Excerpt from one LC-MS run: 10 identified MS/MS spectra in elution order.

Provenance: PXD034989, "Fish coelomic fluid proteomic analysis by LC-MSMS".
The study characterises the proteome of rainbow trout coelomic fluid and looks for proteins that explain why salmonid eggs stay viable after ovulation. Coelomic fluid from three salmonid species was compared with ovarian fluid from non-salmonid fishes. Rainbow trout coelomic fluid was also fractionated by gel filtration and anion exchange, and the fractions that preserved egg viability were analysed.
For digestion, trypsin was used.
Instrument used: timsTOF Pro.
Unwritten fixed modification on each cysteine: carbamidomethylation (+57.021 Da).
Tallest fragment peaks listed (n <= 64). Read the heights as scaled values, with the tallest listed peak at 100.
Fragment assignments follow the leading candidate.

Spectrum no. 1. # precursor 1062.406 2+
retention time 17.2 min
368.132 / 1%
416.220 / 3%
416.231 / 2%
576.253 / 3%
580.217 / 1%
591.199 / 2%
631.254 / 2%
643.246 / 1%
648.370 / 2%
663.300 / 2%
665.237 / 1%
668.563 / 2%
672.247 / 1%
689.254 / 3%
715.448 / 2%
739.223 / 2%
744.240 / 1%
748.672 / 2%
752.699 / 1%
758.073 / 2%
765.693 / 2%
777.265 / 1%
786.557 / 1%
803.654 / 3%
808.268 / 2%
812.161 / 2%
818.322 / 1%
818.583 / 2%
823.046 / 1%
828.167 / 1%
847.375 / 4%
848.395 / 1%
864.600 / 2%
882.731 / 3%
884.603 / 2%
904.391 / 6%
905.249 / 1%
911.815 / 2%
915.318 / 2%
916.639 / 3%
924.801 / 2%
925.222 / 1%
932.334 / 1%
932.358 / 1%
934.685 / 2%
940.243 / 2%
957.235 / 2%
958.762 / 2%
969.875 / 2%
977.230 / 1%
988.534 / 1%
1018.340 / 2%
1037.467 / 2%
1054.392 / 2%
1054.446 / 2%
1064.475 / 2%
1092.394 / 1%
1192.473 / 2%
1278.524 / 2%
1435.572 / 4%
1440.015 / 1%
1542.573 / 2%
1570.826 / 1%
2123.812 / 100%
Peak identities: y4 at 416.231, y5 at 576.253, y6 at 663.300, b6 at 689.254, y8 at 847.375, y9 at 904.391, b8-NH3 at 915.318, b8 at 932.334, y17 2+ at 969.875, y11 at 1192.473, y13 at 1435.572, precursor at 2123.812
Candidates, best first:
* GQCEDVNECQGPSSCPSGR (fairly confident)
Calculated mass: 2122.8103 Da
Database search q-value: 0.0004
Neutral mass: 2122.797 Da

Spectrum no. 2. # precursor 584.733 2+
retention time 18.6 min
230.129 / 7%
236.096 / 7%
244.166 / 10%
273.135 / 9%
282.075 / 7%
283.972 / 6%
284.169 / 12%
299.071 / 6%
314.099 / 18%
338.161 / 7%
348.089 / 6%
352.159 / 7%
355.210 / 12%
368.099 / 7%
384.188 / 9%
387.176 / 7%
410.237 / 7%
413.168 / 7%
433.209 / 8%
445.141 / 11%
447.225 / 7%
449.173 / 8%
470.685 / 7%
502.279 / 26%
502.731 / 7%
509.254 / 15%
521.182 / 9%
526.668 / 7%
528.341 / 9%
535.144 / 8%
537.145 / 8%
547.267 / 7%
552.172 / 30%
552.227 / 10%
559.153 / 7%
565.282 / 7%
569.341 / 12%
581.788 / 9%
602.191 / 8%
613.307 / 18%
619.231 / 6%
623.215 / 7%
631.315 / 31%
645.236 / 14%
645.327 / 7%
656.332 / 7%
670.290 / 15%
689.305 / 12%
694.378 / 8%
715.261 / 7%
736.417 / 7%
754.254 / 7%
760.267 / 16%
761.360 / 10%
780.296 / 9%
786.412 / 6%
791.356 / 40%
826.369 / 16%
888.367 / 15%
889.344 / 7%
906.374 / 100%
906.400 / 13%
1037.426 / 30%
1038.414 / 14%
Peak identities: y2 at 284.169, y3 at 355.210, y6-H2O 2+ at 387.176, y4 at 502.279, y5-H2O at 613.307, y5 at 631.315, y6 at 791.356, y7-H2O at 888.367, y7-NH3 at 889.344, y7 at 906.374, y8 at 1037.426
Candidates, best first:
* MMDCEFAHK (confident)
Calculated mass: 1167.4511 Da
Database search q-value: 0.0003
Neutral mass: 1167.451 Da

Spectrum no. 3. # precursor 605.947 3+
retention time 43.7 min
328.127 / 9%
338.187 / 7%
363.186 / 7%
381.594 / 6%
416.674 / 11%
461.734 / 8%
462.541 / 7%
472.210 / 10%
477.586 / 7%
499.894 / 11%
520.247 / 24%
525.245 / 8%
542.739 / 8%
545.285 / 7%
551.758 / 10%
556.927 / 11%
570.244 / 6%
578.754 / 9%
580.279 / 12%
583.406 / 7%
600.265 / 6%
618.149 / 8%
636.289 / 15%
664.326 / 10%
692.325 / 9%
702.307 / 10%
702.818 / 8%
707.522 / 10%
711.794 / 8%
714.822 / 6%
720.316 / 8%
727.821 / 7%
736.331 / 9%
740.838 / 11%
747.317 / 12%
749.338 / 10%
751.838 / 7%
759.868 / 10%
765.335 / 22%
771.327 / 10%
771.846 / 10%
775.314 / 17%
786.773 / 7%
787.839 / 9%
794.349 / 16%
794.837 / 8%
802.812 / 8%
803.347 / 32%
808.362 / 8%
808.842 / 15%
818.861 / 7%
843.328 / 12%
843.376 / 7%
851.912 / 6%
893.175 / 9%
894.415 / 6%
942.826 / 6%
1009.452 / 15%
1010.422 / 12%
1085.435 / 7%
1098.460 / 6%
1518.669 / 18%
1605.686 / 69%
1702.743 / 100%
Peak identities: y3 at 363.186, precursor-NH3 3+ at 600.265, y6 at 636.289, y12 2+ at 702.307, y7-H2O at 747.317, y7 at 765.335, y14-H2O 2+ at 794.349, y14-NH3 2+ at 794.837, y14 2+ at 803.347, y15-NH3 2+ at 843.376, y13 at 1518.669, y14 at 1605.686, y15 at 1702.743
Candidates, best first:
* IPSDTFFDKEDGTTDK (fairly confident)
Calculated mass: 1814.8210 Da
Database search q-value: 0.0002
Neutral mass: 1814.819 Da

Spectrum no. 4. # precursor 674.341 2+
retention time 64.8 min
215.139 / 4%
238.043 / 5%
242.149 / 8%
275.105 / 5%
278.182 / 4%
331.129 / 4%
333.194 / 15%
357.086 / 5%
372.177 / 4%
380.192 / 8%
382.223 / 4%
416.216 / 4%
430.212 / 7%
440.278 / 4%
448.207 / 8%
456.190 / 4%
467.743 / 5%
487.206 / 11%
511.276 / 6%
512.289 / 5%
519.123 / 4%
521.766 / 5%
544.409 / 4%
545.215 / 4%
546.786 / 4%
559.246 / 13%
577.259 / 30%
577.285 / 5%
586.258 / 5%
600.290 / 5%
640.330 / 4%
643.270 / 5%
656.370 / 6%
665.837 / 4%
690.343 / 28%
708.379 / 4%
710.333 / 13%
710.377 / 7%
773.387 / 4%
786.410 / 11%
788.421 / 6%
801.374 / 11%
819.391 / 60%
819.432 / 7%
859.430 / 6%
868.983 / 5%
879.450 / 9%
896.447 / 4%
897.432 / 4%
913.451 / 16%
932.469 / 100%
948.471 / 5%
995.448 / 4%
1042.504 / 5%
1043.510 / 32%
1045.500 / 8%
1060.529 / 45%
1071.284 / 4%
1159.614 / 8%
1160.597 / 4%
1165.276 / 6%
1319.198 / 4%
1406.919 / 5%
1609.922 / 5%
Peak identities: internal-QI at 242.149, y2 at 333.194, internal-ELE at 372.177, b4 at 416.216, y3-H2O at 430.212, internal-ELED at 487.206, y8-H2O 2+ at 521.766, y4-H2O at 559.246, y4 at 577.259, b6-H2O at 640.330, precursor-NH3 2+ at 665.837, y5 at 690.343, y6-H2O at 801.374, y6 at 819.391, y7 at 932.469, y8-H2O at 1042.504, y8-NH3 at 1043.510, y8 at 1060.529, y9 at 1159.614
Candidates, best first:
* TSVQIELEDWK (confident)
Calculated mass: 1346.6718 Da
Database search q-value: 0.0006
Neutral mass: 1346.667 Da

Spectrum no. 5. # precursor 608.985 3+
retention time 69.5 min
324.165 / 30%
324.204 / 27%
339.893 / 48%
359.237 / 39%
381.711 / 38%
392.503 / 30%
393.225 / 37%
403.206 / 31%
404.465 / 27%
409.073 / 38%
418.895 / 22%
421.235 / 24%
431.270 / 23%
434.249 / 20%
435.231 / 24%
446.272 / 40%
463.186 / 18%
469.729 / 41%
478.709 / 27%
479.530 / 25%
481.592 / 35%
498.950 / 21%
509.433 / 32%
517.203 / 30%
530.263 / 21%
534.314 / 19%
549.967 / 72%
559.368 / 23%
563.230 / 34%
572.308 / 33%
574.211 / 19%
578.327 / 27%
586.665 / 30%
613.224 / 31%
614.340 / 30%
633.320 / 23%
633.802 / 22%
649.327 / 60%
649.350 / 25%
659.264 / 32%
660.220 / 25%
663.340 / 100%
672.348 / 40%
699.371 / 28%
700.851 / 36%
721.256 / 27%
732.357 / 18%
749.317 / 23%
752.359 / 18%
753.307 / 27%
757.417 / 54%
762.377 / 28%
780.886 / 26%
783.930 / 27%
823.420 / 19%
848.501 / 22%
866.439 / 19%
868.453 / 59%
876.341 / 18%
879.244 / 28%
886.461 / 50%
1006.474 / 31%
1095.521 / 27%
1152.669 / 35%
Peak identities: y3 at 359.237, b7 2+ at 381.711, b4 at 435.231, y4 at 446.272, b5 at 534.314, b11 2+ at 633.802, b6 at 663.340, y7-CH4SO at 757.417, y8-CH4SO at 886.461
Candidates, best first:
* IPSHVEVIEDM[Oxidation]LSALR (fairly confident)
Calculated mass: 1823.9451 Da
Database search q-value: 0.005
Neutral mass: 1823.933 Da

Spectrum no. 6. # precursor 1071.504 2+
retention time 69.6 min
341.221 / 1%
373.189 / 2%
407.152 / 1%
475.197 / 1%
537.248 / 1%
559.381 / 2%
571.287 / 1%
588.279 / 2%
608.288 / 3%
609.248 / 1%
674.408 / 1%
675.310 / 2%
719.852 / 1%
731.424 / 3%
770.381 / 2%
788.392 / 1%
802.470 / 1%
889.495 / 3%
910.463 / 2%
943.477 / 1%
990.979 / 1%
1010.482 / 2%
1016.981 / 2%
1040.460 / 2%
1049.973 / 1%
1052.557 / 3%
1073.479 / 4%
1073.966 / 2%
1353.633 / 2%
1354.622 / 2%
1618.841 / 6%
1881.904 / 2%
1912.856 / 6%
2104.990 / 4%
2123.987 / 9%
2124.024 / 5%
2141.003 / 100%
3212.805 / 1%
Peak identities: y5 at 559.381, y6 at 674.408, y7 at 731.424, y8 at 802.470, y9 at 889.495, y10 at 1052.557
Candidates, best first:
* YCGSGPPEEIYSAGDSIVIK (fairly confident)
Calculated mass: 2140.9987 Da
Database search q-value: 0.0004
Neutral mass: 2140.993 Da
Another precursor seems to contribute: MQLSQSLDNLQQFADSTSK, 2+, precursor 1071.01. Ions: b3 at 373.189, y5 at 537.248, b5 at 588.279, y6 at 608.288, b6 at 675.310, b7 at 788.392, y12 at 1353.633, y17 at 1881.904

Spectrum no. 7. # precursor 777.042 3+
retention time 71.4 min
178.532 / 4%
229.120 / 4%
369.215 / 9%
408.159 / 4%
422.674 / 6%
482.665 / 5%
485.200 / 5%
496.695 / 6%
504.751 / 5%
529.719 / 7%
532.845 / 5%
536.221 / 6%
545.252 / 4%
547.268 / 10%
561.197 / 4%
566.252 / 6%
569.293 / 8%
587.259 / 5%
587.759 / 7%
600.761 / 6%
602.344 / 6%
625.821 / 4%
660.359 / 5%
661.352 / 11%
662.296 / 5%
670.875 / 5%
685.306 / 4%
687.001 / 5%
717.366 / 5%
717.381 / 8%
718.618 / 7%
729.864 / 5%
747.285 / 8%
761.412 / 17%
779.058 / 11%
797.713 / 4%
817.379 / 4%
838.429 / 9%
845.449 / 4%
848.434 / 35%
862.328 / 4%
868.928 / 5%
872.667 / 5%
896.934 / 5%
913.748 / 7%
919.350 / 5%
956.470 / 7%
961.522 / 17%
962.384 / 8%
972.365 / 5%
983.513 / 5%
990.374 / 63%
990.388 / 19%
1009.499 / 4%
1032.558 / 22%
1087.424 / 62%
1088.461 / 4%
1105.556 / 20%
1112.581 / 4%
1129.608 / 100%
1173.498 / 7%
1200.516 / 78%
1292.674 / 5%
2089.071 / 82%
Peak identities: internal-PALS at 369.215, y5 at 547.268, b12 2+ at 600.761, y6 at 660.359, b7 at 747.285, y7 at 761.412, y8 at 848.434, b8 at 862.328, b9 at 919.350, y9 at 961.522, a10 at 962.384, b10-H2O at 972.365, b10 at 990.374, y10 at 1032.558, b11 at 1087.424, y11-NH3 at 1112.581, y11 at 1129.608, b12 at 1200.516
Candidates, best first:
* FGACSHSDGAPIPALSTLAEEAK (confident)
Calculated mass: 2328.1056 Da
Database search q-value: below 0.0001
Neutral mass: 2328.104 Da

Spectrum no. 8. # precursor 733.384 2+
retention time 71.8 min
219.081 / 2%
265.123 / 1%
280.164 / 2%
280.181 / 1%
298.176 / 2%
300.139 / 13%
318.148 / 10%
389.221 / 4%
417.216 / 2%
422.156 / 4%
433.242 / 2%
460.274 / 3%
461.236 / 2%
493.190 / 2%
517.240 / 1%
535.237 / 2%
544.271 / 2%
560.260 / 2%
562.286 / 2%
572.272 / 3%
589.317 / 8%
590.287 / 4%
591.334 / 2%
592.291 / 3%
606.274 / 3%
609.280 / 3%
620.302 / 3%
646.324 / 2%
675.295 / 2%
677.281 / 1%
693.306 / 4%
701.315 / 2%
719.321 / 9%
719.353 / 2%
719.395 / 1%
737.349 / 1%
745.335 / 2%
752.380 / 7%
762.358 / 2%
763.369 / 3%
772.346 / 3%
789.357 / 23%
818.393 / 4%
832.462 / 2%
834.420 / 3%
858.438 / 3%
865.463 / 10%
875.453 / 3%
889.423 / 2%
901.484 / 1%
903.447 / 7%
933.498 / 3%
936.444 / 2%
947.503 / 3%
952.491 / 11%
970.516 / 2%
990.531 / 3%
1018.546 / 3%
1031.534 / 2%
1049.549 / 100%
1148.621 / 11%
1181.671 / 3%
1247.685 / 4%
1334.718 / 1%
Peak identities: b2 at 219.081, internal-PSL-H2O at 280.164, internal-PSL at 298.176, b3-H2O at 300.139, b3 at 318.148, a4 at 389.221, b4 at 417.216, internal-YEE at 422.156, y4 at 460.274, internal-PSLY at 461.236, internal-YEEA at 493.190, internal-LYEE at 535.237, y5 at 589.317, internal-PSLYEE at 719.321, y6 at 752.380, y7 at 865.463, y8 at 952.491, y9-H2O at 1031.534, y9 at 1049.549, y10 at 1148.621, y11 at 1247.685, y12 at 1334.718
Candidates, best first:
* MSVVPSLYEEAIK (confident)
Calculated mass: 1464.7534 Da
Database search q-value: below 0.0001
Neutral mass: 1464.753 Da

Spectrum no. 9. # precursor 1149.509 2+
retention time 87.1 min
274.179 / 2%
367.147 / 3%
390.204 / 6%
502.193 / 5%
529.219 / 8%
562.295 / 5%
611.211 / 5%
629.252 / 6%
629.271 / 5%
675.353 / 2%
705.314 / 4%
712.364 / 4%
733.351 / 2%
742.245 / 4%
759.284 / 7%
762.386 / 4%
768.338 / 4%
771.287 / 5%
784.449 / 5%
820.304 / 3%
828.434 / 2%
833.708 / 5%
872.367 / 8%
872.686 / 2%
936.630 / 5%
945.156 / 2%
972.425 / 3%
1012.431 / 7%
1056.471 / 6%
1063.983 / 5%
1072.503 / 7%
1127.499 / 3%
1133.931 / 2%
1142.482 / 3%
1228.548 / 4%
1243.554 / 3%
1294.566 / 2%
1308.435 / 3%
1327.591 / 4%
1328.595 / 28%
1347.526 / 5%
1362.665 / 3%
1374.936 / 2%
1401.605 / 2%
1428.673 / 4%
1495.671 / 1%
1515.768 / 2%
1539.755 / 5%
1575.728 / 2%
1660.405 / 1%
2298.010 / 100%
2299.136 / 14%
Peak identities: y3 at 390.204, b5-NH3 at 611.211, y13-NH3 2+ at 705.314, b6-NH3 at 742.245, b6 at 759.284, b7 at 872.367, y9 at 1056.471, b10 at 1127.499, y11 at 1228.548, y12 at 1327.591, y13-CH4SO at 1362.665, y14 at 1539.755, precursor at 2298.010
Candidates, best first:
* WNDPDMLVVGDFGLSM[Oxidation]DQSR (fairly confident)
Calculated mass: 2297.0093 Da
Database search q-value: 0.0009
Neutral mass: 2297.003 Da

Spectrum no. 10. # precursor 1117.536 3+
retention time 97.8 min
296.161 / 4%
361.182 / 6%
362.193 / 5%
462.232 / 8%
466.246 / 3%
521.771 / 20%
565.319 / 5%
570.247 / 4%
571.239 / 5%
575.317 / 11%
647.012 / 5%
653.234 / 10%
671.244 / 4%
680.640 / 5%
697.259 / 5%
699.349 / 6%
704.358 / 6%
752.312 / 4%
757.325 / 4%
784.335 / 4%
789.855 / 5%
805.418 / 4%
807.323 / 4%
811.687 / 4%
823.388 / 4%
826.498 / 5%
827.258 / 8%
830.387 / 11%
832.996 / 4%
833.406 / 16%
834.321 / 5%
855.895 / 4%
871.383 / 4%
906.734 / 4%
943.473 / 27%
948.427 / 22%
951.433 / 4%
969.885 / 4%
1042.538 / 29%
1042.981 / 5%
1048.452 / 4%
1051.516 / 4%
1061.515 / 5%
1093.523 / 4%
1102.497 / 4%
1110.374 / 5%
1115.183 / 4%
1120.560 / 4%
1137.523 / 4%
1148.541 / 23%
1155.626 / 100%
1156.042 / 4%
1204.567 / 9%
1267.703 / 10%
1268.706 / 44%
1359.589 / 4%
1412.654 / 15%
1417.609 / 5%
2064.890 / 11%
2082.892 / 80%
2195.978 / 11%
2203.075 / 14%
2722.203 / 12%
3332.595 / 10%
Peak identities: y3 at 361.182, y4 at 462.232, y5 at 575.317, b8 at 699.349, y6 at 704.358, b9 at 830.387, y7 at 833.406, y15 2+ at 871.383, b10 at 943.473, y8 at 948.427, b11 at 1042.538, y9 at 1061.515, y10 at 1148.541, b12 at 1155.626, y21 2+ at 1204.567, b13 at 1268.706, y12 at 1412.654, y18-H2O at 2064.890, y18 at 2082.892, y19 at 2195.978, b21 at 2203.075
Candidates, best first:
* LPMTGGAAMLVLLPDEDVDYTSIDEEITGER (confident)
Calculated mass: 3349.5945 Da
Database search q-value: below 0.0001
Neutral mass: 3349.586 Da